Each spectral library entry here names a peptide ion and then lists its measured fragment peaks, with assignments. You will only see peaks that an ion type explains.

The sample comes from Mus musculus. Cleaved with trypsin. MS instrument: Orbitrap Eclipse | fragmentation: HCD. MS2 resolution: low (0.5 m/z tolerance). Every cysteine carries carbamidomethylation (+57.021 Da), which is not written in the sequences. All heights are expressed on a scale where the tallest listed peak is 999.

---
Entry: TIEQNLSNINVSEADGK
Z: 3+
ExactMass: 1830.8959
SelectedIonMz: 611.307
peak_mz: [187.15,204.11,215.16,319.10,390.20,586.23,588.27,606.42,699.31,705.41,819.36,820.42,900.46,901.45,1013.58]
rel: [485,142,250,114,136,253,147,999,150,423,858,272,152,103,130]
ion: ["a2","y2","b2","y3","y4","b5","y6-H2O","y6","b6","y7","y8","y8 13C","b8","b8 13C","b9"]
P(correct): 0.99